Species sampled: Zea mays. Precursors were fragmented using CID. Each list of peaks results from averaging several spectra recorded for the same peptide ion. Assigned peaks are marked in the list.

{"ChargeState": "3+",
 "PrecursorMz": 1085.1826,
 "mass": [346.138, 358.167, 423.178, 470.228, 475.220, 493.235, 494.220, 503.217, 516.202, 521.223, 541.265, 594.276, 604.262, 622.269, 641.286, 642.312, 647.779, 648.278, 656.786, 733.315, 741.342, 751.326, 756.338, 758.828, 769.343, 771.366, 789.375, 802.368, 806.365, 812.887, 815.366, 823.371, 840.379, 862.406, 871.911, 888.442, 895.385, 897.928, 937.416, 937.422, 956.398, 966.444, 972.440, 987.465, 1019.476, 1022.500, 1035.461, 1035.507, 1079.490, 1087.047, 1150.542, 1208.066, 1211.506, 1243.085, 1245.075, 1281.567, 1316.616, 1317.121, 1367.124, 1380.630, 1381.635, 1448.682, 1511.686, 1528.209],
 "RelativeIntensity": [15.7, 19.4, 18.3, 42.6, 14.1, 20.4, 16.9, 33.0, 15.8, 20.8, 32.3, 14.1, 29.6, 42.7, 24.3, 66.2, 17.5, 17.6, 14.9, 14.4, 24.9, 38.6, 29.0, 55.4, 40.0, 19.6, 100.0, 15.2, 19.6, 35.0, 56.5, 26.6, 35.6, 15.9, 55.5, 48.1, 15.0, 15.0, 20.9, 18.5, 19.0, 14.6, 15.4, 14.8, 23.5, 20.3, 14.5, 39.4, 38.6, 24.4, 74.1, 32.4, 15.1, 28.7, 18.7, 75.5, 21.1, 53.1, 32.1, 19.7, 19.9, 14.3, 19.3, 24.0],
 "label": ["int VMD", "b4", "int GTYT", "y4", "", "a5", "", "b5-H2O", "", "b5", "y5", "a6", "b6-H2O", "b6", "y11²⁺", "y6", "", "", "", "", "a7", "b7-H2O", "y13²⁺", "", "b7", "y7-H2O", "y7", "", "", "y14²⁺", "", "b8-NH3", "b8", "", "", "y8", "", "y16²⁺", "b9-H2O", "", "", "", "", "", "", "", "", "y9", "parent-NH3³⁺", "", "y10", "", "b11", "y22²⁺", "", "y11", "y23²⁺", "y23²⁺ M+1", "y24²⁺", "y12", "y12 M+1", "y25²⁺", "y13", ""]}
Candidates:
- AQGTYTFADQQTFGLLMVMDFVFTAGEHK, 99%
PTMs: none; Elemental formula: C148H217N35O44S2; Monoisotopic mass: 3252.5260 Da; Matched intensity: 68%; Bond coverage: 18 of 28; Order taken from the database: A1-T4, D9-Q11, T12-F13, G14-L15, G26-K29